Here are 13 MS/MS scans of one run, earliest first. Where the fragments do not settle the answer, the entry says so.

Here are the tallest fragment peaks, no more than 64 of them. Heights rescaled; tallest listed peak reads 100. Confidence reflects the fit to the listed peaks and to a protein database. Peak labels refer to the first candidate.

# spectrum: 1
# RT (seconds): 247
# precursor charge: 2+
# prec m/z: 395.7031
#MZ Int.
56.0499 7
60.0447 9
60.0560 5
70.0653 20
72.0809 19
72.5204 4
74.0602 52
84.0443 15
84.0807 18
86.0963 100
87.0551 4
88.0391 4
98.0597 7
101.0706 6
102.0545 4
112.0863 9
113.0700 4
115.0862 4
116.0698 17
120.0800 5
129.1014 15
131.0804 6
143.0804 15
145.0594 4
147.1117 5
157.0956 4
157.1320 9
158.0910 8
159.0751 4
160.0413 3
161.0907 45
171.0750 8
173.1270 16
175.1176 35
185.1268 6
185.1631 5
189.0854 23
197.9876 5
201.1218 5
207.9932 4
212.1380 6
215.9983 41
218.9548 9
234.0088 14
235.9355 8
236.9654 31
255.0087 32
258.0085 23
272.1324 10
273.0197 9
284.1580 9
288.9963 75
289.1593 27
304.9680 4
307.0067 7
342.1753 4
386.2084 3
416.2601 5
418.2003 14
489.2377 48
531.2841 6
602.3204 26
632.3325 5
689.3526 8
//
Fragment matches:
Imm-S: 60.04
a1: 74.06
Imm-E-H2O: 84.04
Imm-L/I: 86.10
Imm-N: 87.06
Imm-E: 102.05
Imm-R-NH3: 112.09
int LA-CO: 157.13
y1-NH3: 158.09
a2: 161.09
b2-H2O: 171.08
int SL-CO: 173.13
y1: 175.12
int LA: 185.13
b2: 189.09
int SL: 201.12
y2-NH3: 272.13
b3-H2O: 284.16
y2: 289.16
y3: 418.20
y4: 489.24
y5: 602.32
y6: 689.35
Putative peptide: TSLAENR
Reliability: very high, 99%
From protein: RND efflux system, outer membrane factor lipoprotein (ttgC, A0A0K2G6B8)
Protein's organism: Nitrospira moscoviensis
Residues whose order the peaks leave open: none

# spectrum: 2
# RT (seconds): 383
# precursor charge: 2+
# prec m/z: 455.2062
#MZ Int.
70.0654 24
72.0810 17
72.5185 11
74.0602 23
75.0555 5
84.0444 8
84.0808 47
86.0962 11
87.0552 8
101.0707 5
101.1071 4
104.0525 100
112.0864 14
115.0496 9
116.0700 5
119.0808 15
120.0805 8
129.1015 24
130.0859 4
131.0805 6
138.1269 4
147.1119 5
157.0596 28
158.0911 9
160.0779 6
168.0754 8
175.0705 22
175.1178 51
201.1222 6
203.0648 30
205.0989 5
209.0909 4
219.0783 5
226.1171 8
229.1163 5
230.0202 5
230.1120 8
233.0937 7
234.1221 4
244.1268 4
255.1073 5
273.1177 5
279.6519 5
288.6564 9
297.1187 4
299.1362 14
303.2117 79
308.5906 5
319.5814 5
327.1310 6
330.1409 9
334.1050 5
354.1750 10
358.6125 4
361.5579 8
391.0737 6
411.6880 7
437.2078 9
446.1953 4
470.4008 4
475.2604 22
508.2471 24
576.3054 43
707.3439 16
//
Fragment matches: no assignments
Putative peptide: no peptide assigned

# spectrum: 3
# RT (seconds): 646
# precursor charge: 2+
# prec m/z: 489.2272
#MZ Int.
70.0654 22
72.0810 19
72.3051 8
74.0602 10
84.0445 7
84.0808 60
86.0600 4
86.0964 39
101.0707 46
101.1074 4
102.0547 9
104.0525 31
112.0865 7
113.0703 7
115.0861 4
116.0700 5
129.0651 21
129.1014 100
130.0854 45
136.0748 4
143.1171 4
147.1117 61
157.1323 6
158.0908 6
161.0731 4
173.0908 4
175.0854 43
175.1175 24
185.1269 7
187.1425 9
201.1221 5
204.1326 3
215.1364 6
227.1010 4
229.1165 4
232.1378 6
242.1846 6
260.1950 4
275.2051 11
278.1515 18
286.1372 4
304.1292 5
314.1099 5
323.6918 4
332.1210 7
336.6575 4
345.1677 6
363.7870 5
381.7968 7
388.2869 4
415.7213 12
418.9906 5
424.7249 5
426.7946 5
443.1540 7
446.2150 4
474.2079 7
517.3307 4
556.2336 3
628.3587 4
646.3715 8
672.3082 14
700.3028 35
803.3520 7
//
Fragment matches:
Imm-P: 70.07
Imm-E-H2O: 84.04
Imm-K-NH3: 84.08
Imm-K: 101.11
Imm-E: 102.05
Imm-M: 104.05
Imm-R-NH3: 112.09
y1-H2O: 129.10
y1-NH3: 130.09
y1: 147.11
a2: 161.07
y2: 278.15
b5^2: 286.14
b3: 345.17
a4: 446.22
b4: 474.21
a6: 672.31
b6: 700.30
Putative peptide: GMREPEMK
Reliability: moderate, 80%

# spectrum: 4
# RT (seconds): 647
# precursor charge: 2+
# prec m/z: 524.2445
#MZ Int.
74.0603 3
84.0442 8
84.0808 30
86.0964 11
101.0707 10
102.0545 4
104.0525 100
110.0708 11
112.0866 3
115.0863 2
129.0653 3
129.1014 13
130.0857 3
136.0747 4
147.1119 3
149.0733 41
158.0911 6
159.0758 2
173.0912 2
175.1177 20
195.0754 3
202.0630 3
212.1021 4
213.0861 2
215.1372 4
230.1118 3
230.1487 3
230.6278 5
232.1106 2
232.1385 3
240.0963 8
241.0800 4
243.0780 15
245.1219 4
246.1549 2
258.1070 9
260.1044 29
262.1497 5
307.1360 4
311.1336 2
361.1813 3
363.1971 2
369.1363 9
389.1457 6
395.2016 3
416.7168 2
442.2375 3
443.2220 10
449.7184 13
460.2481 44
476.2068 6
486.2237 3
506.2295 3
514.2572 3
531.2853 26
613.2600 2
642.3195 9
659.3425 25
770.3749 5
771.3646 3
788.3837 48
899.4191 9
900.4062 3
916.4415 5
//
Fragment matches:
Imm-T: 74.06
Imm-E-H2O: 84.04
Imm-Q: 101.07
Imm-E: 102.05
Imm-M: 104.05
Imm-R-NH3: 112.09
y1-NH3: 158.09
y1: 175.12
int QE-CO: 230.11
y4^2: 230.63
a2: 232.11
int QE-H2O: 240.10
b2-NH3: 243.08
y2-NH3: 245.12
int QE: 258.11
b2: 260.10
y2: 262.15
y3: 363.20
b3: 389.15
y4-H2O: 442.24
y4-NH3: 443.22
y8-H2O^2: 449.72
y4: 460.25
y5-NH3: 514.26
y5: 531.29
y6-NH3: 642.32
y6: 659.34
y7-H2O: 770.37
y7-NH3: 771.36
y7: 788.38
y8-NH3: 899.42
y8: 916.44
Putative peptide: MQEQAPTSR
Reliability: very high, 99%
From protein: Pup deamidase/depupylase (dop, A0A0K2GGI6)
Protein's organism: Nitrospira moscoviensis
Residues whose order the peaks leave open: none

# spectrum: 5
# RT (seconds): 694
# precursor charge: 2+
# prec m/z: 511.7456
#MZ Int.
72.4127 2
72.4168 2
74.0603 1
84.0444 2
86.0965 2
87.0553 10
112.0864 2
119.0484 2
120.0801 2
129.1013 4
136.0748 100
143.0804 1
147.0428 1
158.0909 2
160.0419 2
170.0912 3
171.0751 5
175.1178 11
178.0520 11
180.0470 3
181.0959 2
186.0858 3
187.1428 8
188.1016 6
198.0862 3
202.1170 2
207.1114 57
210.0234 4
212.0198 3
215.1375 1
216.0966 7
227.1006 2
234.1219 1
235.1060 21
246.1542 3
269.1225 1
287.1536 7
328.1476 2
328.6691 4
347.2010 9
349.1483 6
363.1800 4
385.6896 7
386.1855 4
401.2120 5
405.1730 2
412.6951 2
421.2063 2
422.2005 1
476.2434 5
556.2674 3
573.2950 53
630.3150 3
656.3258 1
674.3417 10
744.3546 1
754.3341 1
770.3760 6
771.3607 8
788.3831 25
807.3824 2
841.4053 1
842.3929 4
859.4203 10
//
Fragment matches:
Imm-T: 74.06
Imm-E-H2O: 84.04
Imm-N: 87.06
Imm-R-NH3: 112.09
Imm-Y: 136.07
y1-NH3: 158.09
y1: 175.12
int AN: 186.09
int NT-CO: 188.10
int NT-H2O: 198.09
a2: 207.11
int NT: 216.10
int PE: 227.10
b2: 235.11
y2: 246.15
y5^2: 287.15
int TPE: 328.15
y6-H2O^2: 328.67
y3: 347.20
b3: 349.15
y7-H2O^2: 385.69
y7-NH3^2: 386.19
y8-H2O^2: 421.21
y4: 476.24
y5-NH3: 556.27
y5: 573.30
y6-H2O: 656.33
y6: 674.34
y7-H2O: 770.38
y7-NH3: 771.36
y7: 788.38
y8-H2O: 841.41
y8-NH3: 842.39
y8: 859.42
Putative peptide: YANTPETAR
Reliability: very high, 99%
From protein: Tetracenomycin polyketide synthesis 8-O-methyl transferase TcmO (tcmO, A0A0K2GC41)
Protein's organism: Nitrospira moscoviensis
Residues whose order the peaks leave open: none

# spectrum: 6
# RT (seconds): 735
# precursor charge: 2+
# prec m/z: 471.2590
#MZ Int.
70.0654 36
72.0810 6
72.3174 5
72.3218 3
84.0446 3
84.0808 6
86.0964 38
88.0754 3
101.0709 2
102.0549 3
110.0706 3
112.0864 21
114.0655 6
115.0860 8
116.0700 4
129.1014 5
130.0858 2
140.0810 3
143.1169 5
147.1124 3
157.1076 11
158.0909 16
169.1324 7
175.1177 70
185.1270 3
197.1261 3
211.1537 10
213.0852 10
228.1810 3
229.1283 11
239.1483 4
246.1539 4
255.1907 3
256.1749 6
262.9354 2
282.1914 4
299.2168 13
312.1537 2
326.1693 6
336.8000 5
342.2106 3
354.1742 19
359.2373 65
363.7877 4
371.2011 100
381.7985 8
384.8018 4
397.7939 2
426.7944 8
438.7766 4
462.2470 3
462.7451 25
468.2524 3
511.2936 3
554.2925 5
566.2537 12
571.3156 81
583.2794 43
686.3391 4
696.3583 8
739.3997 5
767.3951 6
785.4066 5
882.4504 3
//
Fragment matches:
Imm-P: 70.07
Imm-V: 72.08
Imm-L/I: 86.10
Imm-R-NH3: 112.09
y1-H2O: 157.11
y1-NH3: 158.09
y1: 175.12
int IA: 185.13
int DP: 213.09
a2: 228.18
y2-NH3: 229.13
b2-NH3: 239.15
y2: 246.15
b2: 256.17
int VDP: 312.15
int PDI: 326.17
y3-NH3: 342.21
b3-NH3: 354.17
y3: 359.24
b3: 371.20
precursor-NH3^2: 462.75
b4: 468.25
y5-NH3: 554.29
b5-NH3: 566.25
y5: 571.32
b5: 583.28
y6: 686.34
b6: 696.36
a7: 739.40
b7: 767.40
y7: 785.41
Putative peptide: RVDPDIAR
Reliability: very high, 99%
From protein: Putative Outer membrane protein TolC (NITMOv2_2412, A0A0K2GDZ7)
Protein's organism: Nitrospira moscoviensis
Residues whose order the peaks leave open: none

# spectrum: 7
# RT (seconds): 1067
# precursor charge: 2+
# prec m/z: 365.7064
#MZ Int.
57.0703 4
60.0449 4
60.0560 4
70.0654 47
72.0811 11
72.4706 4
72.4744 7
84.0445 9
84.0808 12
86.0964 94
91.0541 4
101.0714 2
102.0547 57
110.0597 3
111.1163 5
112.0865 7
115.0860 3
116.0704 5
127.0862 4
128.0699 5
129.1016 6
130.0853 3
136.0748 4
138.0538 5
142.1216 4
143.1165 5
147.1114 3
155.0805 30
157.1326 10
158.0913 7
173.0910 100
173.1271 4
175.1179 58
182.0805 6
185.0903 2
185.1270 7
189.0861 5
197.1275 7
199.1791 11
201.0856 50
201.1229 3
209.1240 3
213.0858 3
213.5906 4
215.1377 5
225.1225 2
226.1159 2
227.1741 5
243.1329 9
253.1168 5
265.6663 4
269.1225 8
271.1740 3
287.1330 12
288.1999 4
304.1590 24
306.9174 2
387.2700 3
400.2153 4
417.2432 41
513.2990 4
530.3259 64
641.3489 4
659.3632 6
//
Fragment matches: no assignments
Putative peptide: unassigned

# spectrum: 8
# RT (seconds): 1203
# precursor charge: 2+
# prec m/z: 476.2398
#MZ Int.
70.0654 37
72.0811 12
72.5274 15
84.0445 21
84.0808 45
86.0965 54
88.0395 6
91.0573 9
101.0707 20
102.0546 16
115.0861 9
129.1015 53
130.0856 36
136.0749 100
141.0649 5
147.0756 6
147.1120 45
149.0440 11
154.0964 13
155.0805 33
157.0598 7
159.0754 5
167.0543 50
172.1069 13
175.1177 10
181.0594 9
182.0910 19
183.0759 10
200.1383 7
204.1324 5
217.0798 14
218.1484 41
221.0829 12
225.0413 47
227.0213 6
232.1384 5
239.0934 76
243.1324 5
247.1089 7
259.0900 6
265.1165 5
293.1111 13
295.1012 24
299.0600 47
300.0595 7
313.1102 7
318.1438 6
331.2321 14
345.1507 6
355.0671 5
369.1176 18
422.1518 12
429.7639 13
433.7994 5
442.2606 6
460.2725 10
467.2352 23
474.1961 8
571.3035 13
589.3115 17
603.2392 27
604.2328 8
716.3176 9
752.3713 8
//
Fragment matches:
Imm-E-H2O: 84.04
Imm-K-NH3: 84.08
Imm-L/I: 86.10
a1: 101.07
Imm-E: 102.05
y1-H2O: 129.10
y1-NH3: 130.09
Imm-Y: 136.07
y1: 147.11
a2: 172.11
b2-H2O: 182.09
b2-NH3: 183.08
y2-H2O: 200.14
y2: 218.15
int EI: 243.13
int EE: 259.09
int YE-CO: 265.12
int YE: 293.11
y3: 331.23
b3-H2O: 345.15
int YEE: 422.15
y4-H2O: 442.26
y4: 460.27
precursor-H2O^2: 467.24
b4-H2O: 474.20
y5-H2O: 571.30
y5: 589.31
b5-H2O: 603.24
b6-H2O: 716.32
y6: 752.37
Putative peptide: QAYEEIAK
Reliability: very high, 99%
From protein: DUF1318 domain-containing protein (NITMOv2_1007, A0A0K2G9B1)
Protein's organism: Nitrospira moscoviensis
Residues whose order the peaks leave open: Q1-A2

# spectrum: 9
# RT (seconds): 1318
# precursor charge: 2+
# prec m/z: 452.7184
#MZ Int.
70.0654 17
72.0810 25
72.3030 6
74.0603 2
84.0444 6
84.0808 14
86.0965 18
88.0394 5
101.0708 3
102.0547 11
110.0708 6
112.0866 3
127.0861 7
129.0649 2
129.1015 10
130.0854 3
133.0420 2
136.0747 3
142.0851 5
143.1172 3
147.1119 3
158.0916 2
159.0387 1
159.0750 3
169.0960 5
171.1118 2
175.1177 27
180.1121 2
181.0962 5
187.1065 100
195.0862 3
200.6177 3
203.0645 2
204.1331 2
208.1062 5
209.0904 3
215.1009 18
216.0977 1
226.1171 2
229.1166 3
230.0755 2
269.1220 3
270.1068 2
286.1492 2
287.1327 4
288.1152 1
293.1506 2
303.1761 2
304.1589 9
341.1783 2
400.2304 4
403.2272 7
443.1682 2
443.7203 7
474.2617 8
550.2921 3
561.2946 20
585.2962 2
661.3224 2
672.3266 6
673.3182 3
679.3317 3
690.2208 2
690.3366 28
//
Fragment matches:
Imm-V: 72.08
Imm-E-H2O: 84.04
a1: 88.04
Imm-E: 102.05
Imm-R-NH3: 112.09
int AV-CO: 143.12
y1-NH3: 158.09
int SA: 159.08
int AV: 171.11
y1: 175.12
a2: 187.11
b2: 215.10
int VE: 229.12
int ESA-H2O: 270.11
y2-H2O: 286.15
y2-NH3: 287.13
int ESA: 288.12
y2: 304.16
y3: 403.23
y4: 474.26
y5: 561.29
y6-H2O: 672.33
y6: 690.34
Putative peptide: DVESAVER
Reliability: very high, 99%
From protein: Uncharacterized protein (NITMOv2_0683, A0A0K2G8D9)
Protein's organism: Nitrospira moscoviensis
Residues whose order the peaks leave open: D1-V2

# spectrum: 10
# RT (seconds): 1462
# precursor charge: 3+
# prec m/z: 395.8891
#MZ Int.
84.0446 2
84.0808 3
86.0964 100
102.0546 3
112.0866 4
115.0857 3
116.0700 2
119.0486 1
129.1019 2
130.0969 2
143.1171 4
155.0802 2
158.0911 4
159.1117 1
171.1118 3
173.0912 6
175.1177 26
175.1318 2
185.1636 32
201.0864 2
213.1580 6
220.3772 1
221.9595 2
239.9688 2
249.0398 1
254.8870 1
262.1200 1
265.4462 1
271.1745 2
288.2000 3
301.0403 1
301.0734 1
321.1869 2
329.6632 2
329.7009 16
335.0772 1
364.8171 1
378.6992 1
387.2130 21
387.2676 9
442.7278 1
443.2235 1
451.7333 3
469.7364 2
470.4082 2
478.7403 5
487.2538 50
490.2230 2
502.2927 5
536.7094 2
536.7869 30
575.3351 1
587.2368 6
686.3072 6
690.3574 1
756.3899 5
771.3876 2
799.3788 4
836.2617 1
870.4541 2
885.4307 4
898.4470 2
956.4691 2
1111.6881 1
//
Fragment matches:
Imm-E-H2O: 84.04
Imm-L/I: 86.10
Imm-E: 102.05
Imm-R-NH3: 112.09
int VA-CO: 143.12
y1-NH3: 158.09
int VA: 171.11
int AE-CO: 173.09
y1: 175.12
a2: 185.16
int AE: 201.09
b2: 213.16
y2-NH3: 271.17
y2: 288.20
y5-NH3^2: 321.19
y5^2: 329.70
y6-NH3^2: 378.70
y6^2: 387.21
y3: 387.27
y7-H2O^2: 442.73
y7-NH3^2: 443.22
y7^2: 451.73
y8-NH3^2: 478.74
y8^2: 487.25
y4: 502.29
y9^2: 536.79
y6-NH3: 756.39
a7: 771.39
b7: 799.38
a8: 870.45
y7-NH3: 885.43
b8: 898.45
y8-NH3: 956.47
Putative peptide: IVAEDRDVIR
Reliability: very high, 99%
From protein: Uncharacterized protein (NITMOv2_2413, A0A0K2GD02)
Protein's organism: Nitrospira moscoviensis
Residues whose order the peaks leave open: none

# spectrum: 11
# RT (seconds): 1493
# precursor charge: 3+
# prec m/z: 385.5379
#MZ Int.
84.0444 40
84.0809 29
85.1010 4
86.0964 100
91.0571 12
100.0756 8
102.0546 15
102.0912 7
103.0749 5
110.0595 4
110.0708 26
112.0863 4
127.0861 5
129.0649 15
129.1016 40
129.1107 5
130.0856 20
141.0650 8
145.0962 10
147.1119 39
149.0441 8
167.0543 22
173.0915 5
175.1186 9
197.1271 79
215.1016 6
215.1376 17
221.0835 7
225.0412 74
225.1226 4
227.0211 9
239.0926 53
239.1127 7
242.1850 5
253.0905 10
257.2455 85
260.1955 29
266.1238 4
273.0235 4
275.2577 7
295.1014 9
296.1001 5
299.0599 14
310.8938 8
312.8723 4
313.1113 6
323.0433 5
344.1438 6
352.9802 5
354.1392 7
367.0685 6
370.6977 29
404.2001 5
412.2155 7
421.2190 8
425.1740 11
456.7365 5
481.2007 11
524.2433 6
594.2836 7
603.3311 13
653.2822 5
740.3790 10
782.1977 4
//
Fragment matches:
Imm-E-H2O: 84.04
Imm-K-NH3: 84.08
Imm-L/I: 86.10
a1: 102.05
Imm-H: 110.07
y1-H2O: 129.10
y1-NH3: 130.09
y1: 147.11
a2: 215.14
b2-H2O: 225.12
y2-H2O: 242.19
y2: 260.20
int DVE: 344.14
int THD: 354.14
y6^2: 370.70
y7-H2O^2: 412.22
y7^2: 421.22
int ATHD: 425.17
y8^2: 456.74
int HDVE: 481.20
y5: 603.33
y6: 740.38
Putative peptide: ELATHDVELK
Reliability: very high, 99%
From protein: Inner membrane lipoprotein YiaD (yiaD, A0A0K2GAD1)
Protein's organism: Nitrospira moscoviensis
Residues whose order the peaks leave open: E1-L2, D6-E8

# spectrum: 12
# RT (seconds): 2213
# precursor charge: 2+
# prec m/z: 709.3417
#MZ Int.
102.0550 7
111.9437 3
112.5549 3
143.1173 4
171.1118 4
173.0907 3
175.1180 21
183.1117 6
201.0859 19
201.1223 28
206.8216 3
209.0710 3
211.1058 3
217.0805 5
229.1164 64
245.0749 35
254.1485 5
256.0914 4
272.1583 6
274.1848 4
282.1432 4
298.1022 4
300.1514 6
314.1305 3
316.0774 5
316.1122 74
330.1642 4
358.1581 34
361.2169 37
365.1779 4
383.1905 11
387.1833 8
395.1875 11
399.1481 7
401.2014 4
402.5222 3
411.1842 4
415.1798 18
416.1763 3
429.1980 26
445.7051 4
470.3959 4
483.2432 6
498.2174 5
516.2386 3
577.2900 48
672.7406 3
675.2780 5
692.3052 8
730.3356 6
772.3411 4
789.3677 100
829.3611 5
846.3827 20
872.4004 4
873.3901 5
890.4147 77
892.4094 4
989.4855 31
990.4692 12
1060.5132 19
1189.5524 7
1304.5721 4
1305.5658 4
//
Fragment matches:
Imm-E: 102.06
int AV-CO: 143.12
int AV: 171.11
int EA-CO: 173.09
y1: 175.12
int EA: 201.09
a2: 201.12
b2-H2O: 211.11
int DT: 217.08
b2: 229.12
int DE: 245.07
int AVT-H2O: 254.15
int AVT: 272.16
y2: 274.18
int EAV-H2O: 282.14
int DEA-H2O: 298.10
int EAV: 300.15
int TPD: 314.13
int DEA: 316.11
a3: 330.16
b3: 358.16
y3: 361.22
y7^2: 395.19
a4: 401.20
b4-H2O: 411.18
int DEAV: 415.18
b4: 429.20
y5: 577.29
y7-NH3: 772.34
y7: 789.37
y8-H2O: 872.40
y8-NH3: 873.39
y8: 890.41
y9: 989.49
y10: 1060.51
y11: 1189.55
Putative peptide: IDEAVTPDTDSVR
Reliability: very high, 99%
From protein: Glycogen synthase (glgA, A0A0K2GFS6)
Protein's organism: Nitrospira moscoviensis
Residues whose order the peaks leave open: I1-D2, P7-D8, T9-D10

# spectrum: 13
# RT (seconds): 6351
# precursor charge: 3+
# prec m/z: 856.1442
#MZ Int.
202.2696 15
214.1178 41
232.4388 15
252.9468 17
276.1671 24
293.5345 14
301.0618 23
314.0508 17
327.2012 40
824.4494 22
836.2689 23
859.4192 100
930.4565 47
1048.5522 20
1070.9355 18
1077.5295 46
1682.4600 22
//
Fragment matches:
b3: 214.12
y2: 276.17
b4: 327.20
y8: 859.42
y9: 930.46
y10: 1077.53
Putative peptide: AAALIAGGAVIGAGLGLLFAPQTGAETR
Reliability: low, 60%

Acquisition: Biological source: Nitrospira moscoviensis. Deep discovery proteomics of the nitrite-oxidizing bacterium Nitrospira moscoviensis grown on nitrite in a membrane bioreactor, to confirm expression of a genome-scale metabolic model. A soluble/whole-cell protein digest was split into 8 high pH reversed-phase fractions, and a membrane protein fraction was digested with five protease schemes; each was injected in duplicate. Sample conditions: run type: fraction series; strain: M-1; genome: NZ_CP011801.1; material: cells; medium: NOB mineral salts medium with nitrite; setting: membrane bioreactor, steady state; extract: soluble protein fraction, high pH reversed-phase fractionated; fraction: high pH fraction 1. The protein sample was treated with trypsin for digestion. Measurements were performed with Q Exactive as the instrument.